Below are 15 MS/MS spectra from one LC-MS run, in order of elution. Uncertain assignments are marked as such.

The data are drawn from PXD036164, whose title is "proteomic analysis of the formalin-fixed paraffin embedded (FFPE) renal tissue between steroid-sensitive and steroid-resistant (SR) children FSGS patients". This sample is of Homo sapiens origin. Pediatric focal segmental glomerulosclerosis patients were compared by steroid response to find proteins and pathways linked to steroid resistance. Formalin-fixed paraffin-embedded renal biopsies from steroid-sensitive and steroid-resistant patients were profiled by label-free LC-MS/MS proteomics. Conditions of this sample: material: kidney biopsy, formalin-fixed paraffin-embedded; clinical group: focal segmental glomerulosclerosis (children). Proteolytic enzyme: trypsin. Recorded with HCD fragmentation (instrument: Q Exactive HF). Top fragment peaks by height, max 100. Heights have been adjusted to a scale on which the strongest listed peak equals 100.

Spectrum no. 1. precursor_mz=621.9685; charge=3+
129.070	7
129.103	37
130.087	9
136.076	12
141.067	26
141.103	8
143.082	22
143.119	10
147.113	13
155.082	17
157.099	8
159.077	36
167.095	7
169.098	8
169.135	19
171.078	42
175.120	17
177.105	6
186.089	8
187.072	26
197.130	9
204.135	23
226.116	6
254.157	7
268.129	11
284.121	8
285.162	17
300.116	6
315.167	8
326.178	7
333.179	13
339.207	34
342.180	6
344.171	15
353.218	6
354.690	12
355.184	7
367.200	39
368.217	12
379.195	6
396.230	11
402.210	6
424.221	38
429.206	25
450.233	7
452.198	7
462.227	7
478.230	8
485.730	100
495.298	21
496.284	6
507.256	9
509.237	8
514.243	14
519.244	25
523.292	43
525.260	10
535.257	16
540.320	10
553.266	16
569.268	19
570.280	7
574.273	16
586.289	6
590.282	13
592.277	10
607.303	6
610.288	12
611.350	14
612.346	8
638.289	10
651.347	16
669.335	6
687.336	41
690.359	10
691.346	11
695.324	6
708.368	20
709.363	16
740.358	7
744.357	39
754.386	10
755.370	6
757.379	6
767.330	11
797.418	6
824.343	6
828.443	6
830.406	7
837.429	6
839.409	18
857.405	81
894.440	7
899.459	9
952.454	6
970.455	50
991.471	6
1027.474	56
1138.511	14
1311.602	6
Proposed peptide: GEP(ox)GPVGVQGP(ox)P(ox)GPAGEEGK - 70%
Observed mass: 1862.884 Da
Annotated peaks:
129.10  y1-H2O
130.09  y1-NH3
141.10  internal PA-CO
143.08  internal P(ox)G-CO
147.11  y1
155.08  internal GP
157.10  internal VG
159.08  a2
167.10  y3 2+
169.10  internal PA
169.14  internal PV-CO
171.08  internal P(ox)G
186.09  internal QG
187.07  b2
197.13  internal PV
204.14  y2
268.13  internal P(ox)GP
315.17  y3-H2O
333.18  y3
342.18  internal GVQG
344.17  y7 2+
353.22  internal PVGV
367.20  internal P(ox)GPV
424.22  internal P(ox)GPVG
429.21  y9 2+
462.23  y4
485.73  y10 2+
509.24  internal P(ox)P(ox)GPAG
514.24  y11 2+
519.24  y5
523.29  internal P(ox)GPVGV
535.26  b6-H2O
553.27  b6
569.27  y12-H2O 2+
590.28  y6
592.28  b7-H2O
610.29  b7
687.34  y7
691.35  b8-H2O
709.36  b8
744.36  y8
830.41  y18-H2O 2+
839.41  y18 2+
857.41  y9
894.44  b10
970.46  y10
1027.47  y11
1138.51  y12-NH3

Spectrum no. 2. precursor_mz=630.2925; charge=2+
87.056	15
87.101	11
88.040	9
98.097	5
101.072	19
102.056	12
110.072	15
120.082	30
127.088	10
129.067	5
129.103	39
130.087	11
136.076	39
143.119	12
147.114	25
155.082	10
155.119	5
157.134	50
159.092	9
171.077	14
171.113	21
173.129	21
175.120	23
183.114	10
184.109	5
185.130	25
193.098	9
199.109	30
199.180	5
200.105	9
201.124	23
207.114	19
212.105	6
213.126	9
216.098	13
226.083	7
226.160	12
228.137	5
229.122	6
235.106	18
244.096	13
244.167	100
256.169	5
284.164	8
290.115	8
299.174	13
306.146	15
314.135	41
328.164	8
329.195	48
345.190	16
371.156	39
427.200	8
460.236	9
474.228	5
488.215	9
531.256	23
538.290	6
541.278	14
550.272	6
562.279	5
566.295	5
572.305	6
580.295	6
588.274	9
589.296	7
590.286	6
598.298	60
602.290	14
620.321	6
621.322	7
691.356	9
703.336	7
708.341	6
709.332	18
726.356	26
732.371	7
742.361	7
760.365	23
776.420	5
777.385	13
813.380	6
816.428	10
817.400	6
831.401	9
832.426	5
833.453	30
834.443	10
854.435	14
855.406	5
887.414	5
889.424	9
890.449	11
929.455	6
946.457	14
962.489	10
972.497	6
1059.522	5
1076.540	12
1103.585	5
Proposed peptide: (fo)-GLDGYQGPDGPR - 90%
Modifications: formylation on the N-terminus
Molecular formula: C53H78N16O20
Mass error: +10.0 ppm
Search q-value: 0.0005
Observed mass: 1258.570 Da
Annotated peaks:
88.04  imm D
101.07  imm Q
136.08  imm Y
171.11  a2
175.12  y1
199.11  b2
314.14  b3
329.20  y3
371.16  b4
427.20  y4-NH3
541.28  y5
580.30  y6-H2O
598.30  y6
708.34  y7-H2O
709.33  y7-NH3
726.36  y7
889.42  y8
946.46  y9

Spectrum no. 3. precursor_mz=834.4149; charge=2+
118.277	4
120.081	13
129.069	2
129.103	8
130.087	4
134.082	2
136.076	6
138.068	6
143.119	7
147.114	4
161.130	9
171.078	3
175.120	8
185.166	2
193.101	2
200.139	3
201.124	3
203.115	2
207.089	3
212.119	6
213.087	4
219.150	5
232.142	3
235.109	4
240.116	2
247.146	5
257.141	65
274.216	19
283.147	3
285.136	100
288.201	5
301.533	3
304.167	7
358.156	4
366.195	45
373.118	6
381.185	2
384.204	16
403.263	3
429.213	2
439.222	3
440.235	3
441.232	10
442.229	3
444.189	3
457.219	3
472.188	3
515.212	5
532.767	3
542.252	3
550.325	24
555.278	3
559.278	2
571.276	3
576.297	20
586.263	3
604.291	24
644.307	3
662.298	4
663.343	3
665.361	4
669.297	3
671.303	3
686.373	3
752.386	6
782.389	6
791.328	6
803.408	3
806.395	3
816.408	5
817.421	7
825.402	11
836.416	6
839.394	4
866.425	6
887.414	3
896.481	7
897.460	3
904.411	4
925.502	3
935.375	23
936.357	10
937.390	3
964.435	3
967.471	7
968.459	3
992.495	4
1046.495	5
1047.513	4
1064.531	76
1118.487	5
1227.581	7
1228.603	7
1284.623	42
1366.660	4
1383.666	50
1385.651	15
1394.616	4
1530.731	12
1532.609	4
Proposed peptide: unassigned
Observed mass: 1666.815 Da

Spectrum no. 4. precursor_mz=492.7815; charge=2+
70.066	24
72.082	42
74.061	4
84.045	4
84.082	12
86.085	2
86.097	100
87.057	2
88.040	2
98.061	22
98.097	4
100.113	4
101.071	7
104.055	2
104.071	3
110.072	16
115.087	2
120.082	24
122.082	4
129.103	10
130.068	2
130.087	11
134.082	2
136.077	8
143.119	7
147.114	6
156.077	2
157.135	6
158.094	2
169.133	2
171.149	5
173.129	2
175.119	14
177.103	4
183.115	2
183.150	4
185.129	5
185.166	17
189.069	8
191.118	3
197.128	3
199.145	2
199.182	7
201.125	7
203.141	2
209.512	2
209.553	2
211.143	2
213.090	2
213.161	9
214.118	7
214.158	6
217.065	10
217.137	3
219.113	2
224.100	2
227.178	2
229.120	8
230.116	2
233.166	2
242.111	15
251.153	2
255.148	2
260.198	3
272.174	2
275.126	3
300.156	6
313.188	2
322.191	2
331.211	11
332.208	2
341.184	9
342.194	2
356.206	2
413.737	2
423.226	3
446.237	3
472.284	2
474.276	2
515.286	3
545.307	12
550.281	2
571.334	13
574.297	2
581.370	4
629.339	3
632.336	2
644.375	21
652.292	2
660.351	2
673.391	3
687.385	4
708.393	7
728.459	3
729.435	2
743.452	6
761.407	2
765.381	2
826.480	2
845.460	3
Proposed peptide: (fo)-NVVVVDGVR - 85%
Modifications: formylation on the N-terminus
Molecular formula: C42H73N13O14
Mass error: +8.6 ppm
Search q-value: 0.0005
Observed mass: 983.548 Da
Annotated peaks:
72.08  imm V
87.06  imm N
88.04  imm D
158.09  y1-NH3
175.12  y1
214.12  a2
224.10  b2-H2O
242.11  b2
313.19  a3
331.21  y3
341.18  b3
423.23  b4-NH3
446.24  y4
545.31  y5
644.38  y6
743.45  y7

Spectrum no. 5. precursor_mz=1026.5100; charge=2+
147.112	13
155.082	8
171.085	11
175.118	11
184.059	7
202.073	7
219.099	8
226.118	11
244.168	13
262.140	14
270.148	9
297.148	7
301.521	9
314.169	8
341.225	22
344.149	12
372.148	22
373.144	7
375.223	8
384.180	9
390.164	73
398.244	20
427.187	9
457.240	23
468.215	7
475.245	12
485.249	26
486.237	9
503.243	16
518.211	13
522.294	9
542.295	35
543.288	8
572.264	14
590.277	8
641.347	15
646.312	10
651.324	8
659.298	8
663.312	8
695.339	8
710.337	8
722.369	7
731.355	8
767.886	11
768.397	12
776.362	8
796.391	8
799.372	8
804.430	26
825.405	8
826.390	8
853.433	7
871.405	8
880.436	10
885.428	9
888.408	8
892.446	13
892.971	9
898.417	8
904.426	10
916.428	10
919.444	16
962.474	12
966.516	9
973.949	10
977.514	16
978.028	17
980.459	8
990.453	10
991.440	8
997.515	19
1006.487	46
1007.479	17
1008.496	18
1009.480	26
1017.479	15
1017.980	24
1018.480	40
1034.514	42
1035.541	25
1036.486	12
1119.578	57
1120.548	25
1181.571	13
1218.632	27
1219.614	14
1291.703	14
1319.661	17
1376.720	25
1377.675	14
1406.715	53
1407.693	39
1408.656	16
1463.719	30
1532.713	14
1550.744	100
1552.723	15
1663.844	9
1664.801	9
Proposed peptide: SSLDDKPQFPGASAEFIDK - 99%
Modifications: none
Molecular formula: C91H138N22O32
Mass error: +10.1 ppm
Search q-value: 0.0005
Observed mass: 2051.005 Da
Cleavage: one end was not made by the enzyme
Annotated peaks:
147.11  y1
226.12  internal PGA
262.14  y2
270.15  b3-H2O
375.22  y3
518.21  b5
522.29  y4
646.31  b6
651.32  y5
695.34  y13-NH3 2+
722.37  y6
767.89  y14 2+
825.41  y15 2+
871.41  b8
880.44  y8
919.44  y9-H2O
1017.48  precursor-H2O 2+
1017.98  precursor-NH3 2+
1018.48  b9
1034.51  y10
1181.57  y11
1406.72  y13

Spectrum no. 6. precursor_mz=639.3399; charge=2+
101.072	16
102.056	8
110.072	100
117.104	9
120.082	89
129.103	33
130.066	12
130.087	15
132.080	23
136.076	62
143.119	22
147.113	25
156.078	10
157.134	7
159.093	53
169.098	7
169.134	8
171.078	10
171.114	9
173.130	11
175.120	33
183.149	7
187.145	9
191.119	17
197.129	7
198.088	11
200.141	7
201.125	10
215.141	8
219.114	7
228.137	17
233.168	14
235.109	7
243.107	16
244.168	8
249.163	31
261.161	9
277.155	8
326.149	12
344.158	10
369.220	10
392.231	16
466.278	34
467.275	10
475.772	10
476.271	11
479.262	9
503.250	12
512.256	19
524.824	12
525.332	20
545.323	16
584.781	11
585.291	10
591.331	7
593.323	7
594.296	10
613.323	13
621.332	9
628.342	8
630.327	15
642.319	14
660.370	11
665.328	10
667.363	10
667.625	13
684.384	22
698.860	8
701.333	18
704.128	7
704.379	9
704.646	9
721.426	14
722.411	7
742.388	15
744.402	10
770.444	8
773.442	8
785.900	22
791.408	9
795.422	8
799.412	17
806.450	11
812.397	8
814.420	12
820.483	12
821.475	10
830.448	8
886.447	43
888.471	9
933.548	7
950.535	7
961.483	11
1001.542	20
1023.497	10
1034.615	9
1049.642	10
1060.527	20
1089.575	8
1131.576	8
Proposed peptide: (fo)-LLHSDAFPPPR - 80%
Observed mass: 1276.665 Da
Annotated peaks:
110.07  imm H
120.08  imm F
175.12  y1
392.23  b3
466.28  y4
479.26  b4
503.25  y9-H2O 2+
512.26  y9 2+
594.30  b5
630.33  precursor-H2O 2+
665.33  b6
667.36  y6-NH3
684.38  y6
799.41  y7
812.40  b7
886.45  y8
1023.50  y9

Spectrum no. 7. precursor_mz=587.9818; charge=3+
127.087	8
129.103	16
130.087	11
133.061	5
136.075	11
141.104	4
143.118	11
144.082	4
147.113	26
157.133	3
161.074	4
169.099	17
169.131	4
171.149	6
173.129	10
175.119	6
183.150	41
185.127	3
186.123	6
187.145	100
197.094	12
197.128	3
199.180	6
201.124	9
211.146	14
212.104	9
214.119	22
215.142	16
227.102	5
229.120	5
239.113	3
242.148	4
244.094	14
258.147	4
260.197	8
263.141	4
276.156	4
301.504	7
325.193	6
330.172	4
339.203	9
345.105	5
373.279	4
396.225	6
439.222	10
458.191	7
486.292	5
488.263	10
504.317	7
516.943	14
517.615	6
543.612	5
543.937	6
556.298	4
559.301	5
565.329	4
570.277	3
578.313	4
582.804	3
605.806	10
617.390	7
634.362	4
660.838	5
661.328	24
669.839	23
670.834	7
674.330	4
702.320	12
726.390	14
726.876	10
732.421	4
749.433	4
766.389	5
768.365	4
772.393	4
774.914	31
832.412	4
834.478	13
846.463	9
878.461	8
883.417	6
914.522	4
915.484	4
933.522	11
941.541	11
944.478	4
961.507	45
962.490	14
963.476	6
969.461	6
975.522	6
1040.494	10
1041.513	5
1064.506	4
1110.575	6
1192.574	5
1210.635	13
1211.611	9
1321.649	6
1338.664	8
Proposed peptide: VNPIQGLASK(me)WDYEK - 65%; or VNPIQGLASKWD(me)YEK - 20%
Observed mass: 1760.924 Da
Annotated peaks (best match):
129.10  y1-H2O
130.09  y1-NH3
136.08  imm Y
147.11  y1
186.12  a2
197.09  b2-NH3
214.12  b2
258.15  y2-H2O
276.16  y2
339.20  internal PIQ
396.23  internal PIQG
439.22  y3
516.94  y13 3+
605.81  y10 2+
660.84  y11-H2O 2+
661.33  y11-NH3 2+
669.84  y11 2+
726.39  y12 2+
766.39  y13-NH3 2+
774.91  y13 2+
969.46  y7
1040.49  y8
1321.65  y11-NH3
1338.66  y11

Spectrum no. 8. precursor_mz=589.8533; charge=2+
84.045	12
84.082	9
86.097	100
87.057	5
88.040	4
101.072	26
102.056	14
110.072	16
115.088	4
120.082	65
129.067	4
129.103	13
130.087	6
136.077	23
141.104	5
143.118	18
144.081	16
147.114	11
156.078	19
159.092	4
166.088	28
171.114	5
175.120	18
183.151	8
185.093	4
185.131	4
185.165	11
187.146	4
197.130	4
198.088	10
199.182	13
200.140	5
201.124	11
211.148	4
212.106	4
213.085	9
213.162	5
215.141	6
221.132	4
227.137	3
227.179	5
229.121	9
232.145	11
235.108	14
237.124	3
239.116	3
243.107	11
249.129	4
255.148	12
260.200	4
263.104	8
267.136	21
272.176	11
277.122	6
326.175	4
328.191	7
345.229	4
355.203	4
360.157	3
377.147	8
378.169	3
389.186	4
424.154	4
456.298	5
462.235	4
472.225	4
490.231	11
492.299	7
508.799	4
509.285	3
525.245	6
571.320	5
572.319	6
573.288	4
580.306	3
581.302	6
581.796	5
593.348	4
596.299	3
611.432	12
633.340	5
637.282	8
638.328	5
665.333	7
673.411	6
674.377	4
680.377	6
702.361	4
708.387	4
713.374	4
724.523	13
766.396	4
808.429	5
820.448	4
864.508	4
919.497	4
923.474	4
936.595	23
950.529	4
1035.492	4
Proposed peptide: (cam)-ANPDLPILIR - 30%
Observed mass: 1177.692 Da
Annotated peaks:
86.10  imm L/I
87.06  imm N
88.04  imm D
101.07  a1
129.07  b1
175.12  y1
243.11  b2
326.18  internal PDL
611.43  y5
665.33  b6
724.52  y6
936.60  y8

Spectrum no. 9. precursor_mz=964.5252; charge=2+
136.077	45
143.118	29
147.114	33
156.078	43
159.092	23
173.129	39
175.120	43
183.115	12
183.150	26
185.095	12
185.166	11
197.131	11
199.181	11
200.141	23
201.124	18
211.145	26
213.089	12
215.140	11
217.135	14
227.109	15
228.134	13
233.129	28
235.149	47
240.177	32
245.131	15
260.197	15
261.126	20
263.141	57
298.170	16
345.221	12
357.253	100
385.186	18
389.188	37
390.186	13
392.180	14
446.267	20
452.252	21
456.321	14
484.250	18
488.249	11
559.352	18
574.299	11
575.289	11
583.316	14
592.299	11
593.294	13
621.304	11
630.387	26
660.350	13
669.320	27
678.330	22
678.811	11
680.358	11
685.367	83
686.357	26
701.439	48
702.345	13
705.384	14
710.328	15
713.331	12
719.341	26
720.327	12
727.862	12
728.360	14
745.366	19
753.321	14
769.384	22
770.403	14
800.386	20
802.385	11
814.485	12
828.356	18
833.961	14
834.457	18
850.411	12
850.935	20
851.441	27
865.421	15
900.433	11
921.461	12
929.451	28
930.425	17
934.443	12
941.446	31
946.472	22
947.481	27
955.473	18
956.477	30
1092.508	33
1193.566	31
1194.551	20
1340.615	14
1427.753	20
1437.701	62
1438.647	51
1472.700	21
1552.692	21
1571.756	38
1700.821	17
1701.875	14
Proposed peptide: TC(cam)PK(me)PDDLPFSTVVPLK - 65%; or TC(cam)PKPD(me)DLPFSTVVPLK - 20%
Observed mass: 1927.036 Da
Annotated peaks (best match):
147.11  y1
260.20  y2
357.25  y3
456.32  y4
593.29  b10 2+
678.33  b12-H2O 2+
678.81  b12-NH3 2+
705.38  y13-H2O 2+
713.33  b6
727.86  b13-H2O 2+
728.36  b13-H2O 2+ isotope
828.36  b7
833.96  y15 2+
834.46  y15 2+ isotope
941.45  b8
1427.75  y13
1472.70  b13
1571.76  b14

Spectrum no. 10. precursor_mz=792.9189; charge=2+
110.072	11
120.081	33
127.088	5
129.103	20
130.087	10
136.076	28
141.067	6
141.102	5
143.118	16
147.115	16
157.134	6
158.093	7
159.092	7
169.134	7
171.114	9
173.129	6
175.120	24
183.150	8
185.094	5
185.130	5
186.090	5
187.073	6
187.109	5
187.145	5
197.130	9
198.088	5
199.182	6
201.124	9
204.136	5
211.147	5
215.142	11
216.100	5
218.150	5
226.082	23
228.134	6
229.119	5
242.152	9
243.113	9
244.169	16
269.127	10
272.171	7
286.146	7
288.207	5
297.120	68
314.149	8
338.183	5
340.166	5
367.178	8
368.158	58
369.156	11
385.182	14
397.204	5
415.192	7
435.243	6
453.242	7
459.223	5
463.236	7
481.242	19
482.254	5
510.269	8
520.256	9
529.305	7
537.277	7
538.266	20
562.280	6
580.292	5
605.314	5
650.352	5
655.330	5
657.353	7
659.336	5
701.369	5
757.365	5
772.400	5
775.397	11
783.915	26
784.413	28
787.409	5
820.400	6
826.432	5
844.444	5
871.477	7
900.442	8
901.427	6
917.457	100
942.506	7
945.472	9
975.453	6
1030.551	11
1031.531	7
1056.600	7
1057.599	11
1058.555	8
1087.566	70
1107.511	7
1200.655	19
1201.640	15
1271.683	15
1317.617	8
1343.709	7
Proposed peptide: (cam)-QGAAIGIPYFTAYR - 40%
Observed mass: 1583.823 Da
Annotated peaks:
120.08  imm F
136.08  imm Y
143.12  internal IG-CO
157.13  internal AI-CO
158.09  a1
171.11  internal IG
175.12  y1
183.15  internal IP-CO
185.13  internal AI
186.09  b1
211.15  internal IP
226.08  b2-NH3
242.15  internal AIG
243.11  b2
286.15  a3
297.12  b3-NH3
314.15  b3
338.18  y2
367.18  b4-H2O
368.16  b4-NH3
385.18  b4
459.22  y7 2+
481.24  b5-NH3
510.27  y4
537.28  b6-H2O
538.27  b6-NH3
650.35  b7-H2O
783.92  precursor-H2O 2+
784.41  precursor-NH3 2+
820.40  y6
900.44  y7-NH3
917.46  y7
1030.55  y8
1087.57  y9
1200.66  y10
1271.68  y11

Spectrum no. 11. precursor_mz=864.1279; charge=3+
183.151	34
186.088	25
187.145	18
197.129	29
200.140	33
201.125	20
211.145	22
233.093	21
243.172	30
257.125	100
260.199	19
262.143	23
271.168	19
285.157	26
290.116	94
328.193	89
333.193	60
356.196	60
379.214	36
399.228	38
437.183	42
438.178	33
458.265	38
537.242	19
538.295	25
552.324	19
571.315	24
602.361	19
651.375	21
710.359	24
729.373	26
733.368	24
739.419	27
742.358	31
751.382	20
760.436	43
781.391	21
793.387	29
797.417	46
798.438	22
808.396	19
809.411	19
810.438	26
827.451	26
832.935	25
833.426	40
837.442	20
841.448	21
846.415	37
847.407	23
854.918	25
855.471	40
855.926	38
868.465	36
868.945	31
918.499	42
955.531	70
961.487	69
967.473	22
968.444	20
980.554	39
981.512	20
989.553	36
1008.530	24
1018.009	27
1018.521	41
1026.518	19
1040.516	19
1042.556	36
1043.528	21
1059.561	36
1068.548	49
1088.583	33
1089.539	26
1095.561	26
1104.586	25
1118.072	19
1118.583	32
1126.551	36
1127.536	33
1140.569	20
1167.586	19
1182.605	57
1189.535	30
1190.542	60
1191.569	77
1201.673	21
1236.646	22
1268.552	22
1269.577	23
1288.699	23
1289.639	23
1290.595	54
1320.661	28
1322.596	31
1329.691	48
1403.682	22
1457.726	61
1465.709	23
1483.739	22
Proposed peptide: AGQVVTIWAAGAGATH(cam)SPPTDLVWK - 75%
Observed mass: 2589.362 Da
Annotated peaks:
186.09  internal GAG
257.13  b3
285.16  internal GQV
333.19  y2
356.20  b4
538.30  b6-H2O
651.38  b7-H2O
733.37  y13 2+
797.42  y15 2+
809.41  b17-H2O 2+
832.94  y16 2+
841.45  y7-NH3
855.47  b8
955.53  y8
961.49  y18 2+
1018.01  y19 2+
1042.56  y9
1059.56  y20-H2O 2+
1068.55  y20 2+
1118.07  y21 2+
1118.58  y21 2+ isotope
1182.61  b13
1236.65  y10
1320.66  y11-NH3

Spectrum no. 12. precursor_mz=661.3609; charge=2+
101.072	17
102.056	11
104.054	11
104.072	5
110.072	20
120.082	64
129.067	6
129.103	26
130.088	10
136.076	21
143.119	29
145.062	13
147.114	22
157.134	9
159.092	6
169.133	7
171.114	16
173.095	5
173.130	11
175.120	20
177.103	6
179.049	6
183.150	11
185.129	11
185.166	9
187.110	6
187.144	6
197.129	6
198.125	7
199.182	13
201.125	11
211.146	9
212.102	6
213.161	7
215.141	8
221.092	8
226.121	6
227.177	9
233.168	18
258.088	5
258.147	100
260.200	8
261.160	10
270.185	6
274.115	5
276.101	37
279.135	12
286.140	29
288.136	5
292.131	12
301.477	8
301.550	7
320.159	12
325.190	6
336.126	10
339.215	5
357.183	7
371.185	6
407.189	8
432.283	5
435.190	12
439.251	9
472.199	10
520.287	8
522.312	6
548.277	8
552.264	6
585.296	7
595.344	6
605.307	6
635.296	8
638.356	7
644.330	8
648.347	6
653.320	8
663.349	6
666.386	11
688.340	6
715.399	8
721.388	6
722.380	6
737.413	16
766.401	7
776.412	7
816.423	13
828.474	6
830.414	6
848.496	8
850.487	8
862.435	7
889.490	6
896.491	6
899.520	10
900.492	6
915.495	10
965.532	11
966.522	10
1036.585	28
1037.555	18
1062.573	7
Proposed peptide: (cam)-DLADLAAYTALK - 60%; or D(cam)LADLAAYTALK - 10%
Observed mass: 1320.707 Da
Annotated peaks (best match):
129.10  y1-H2O
130.09  y1-NH3
136.08  imm Y
145.06  a1
147.11  y1
258.15  a2
260.20  y2
286.14  b2
357.18  b3
432.28  y4
472.20  b4
585.30  b5
595.34  y5
666.39  y6
737.41  y7
850.49  y8
965.53  y9
1036.59  y10

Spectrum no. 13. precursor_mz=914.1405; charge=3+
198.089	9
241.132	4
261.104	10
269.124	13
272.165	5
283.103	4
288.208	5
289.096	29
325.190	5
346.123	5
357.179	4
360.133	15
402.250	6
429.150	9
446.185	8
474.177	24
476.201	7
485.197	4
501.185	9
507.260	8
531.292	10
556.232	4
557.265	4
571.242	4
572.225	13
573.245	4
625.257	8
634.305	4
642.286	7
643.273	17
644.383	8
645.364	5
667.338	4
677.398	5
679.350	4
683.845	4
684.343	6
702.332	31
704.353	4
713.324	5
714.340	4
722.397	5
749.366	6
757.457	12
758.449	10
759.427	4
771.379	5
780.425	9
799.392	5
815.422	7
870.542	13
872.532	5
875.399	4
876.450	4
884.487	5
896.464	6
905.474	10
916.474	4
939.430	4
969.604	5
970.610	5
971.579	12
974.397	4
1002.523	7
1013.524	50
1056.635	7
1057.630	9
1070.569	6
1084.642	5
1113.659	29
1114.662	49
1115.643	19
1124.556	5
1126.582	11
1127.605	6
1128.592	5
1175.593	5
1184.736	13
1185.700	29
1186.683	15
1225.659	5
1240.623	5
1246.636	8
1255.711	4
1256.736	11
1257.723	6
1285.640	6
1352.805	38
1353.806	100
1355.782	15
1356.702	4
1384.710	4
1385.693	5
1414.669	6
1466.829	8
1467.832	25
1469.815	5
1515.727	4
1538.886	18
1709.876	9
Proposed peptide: none found
Observed mass: 2739.400 Da

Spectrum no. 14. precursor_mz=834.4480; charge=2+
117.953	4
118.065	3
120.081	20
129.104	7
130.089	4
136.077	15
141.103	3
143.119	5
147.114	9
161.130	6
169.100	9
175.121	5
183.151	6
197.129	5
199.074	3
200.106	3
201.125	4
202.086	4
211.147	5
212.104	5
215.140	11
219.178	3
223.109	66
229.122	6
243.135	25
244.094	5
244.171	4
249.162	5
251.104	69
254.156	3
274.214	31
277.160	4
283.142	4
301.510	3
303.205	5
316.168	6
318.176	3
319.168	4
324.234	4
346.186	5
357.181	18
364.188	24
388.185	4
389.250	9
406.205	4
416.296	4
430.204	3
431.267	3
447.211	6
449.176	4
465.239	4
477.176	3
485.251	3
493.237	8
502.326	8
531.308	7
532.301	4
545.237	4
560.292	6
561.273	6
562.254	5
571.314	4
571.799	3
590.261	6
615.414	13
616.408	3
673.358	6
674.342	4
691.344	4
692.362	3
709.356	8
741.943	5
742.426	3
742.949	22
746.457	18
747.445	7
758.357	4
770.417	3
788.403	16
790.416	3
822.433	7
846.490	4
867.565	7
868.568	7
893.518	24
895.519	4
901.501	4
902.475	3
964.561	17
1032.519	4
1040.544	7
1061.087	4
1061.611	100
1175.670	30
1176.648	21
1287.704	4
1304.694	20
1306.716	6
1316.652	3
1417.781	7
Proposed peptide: unassigned
Observed mass: 1666.881 Da

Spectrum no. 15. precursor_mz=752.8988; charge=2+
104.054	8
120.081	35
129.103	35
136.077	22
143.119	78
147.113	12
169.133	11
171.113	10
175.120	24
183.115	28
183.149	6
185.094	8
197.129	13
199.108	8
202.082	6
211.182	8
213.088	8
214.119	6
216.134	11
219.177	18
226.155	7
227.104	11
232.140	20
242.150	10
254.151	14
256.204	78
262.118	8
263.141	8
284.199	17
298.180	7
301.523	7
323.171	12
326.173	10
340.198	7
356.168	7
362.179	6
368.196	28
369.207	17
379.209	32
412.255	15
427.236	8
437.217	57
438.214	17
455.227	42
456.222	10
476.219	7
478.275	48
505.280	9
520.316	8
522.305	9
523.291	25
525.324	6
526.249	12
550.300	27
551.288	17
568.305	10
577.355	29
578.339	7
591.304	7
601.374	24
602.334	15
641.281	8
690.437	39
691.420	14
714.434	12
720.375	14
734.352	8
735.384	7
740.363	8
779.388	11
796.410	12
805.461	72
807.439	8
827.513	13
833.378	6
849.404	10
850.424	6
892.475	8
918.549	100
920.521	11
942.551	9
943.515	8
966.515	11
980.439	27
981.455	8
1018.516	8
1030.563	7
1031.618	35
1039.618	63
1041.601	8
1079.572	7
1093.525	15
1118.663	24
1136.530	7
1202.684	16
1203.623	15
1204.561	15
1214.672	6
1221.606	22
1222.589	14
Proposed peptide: (cam)-LIQLMEEIMAEK - 60%
Observed mass: 1503.783 Da
Annotated peaks:
104.05  imm M
129.10  y1-H2O
143.12  a1
147.11  y1
171.11  b1
256.20  a2
284.20  b2
412.26  b3
849.40  y7
980.44  y8
1093.53  y9
1204.56  y10-NH3
1221.61  y10